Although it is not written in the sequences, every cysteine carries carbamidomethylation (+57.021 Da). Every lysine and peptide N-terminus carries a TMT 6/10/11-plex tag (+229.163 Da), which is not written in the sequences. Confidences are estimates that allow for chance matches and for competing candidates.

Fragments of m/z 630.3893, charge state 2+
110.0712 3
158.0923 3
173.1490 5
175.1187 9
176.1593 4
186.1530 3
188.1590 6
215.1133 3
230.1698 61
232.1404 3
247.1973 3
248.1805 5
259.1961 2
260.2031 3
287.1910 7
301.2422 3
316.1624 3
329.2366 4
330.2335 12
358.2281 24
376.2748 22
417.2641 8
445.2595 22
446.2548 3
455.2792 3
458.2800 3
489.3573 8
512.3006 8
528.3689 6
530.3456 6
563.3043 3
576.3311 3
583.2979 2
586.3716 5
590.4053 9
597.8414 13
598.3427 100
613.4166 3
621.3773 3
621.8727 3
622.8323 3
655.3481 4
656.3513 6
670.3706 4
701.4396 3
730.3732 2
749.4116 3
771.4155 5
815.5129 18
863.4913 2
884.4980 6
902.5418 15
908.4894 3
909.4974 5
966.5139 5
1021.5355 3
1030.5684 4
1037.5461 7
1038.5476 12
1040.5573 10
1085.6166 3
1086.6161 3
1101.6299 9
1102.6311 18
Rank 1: QSPQTLK 0.98
Mods: only the fixed ones
Chemical formula: C50[13C]8H100N12[15N]2O16
Bonds covered: 5 of 6
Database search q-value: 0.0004
Neutral mass: 1258.764 Da
Stretches of unproven order: P3-Q4
Peaks accounted for:
- intact tag, 230.1698
- a1, 330.2335
- b1, 358.2281
- y1, 376.2748
- a2, 417.2641
- b2, 445.2595
- y2, 489.3573
- y3, 590.4053
- p-H2O++, 621.3773
- p-NH3++, 621.8727
- b4, 670.3706
- y4-NH3, 701.4396
- b5, 771.4155
- y5, 815.5129
- b6, 884.4980
- y6, 902.5418

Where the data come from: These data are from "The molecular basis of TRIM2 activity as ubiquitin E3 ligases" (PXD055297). Species listed for the study: Homo sapiens and Mus musculus. Recorded for this sample: method: TMT isobaric labelling, high pH reversed-phase fractionation, nanoLC-MS/MS DDA; fraction: fraction 11. Digestion enzyme: trypsin. Fragmentation technique: HCD.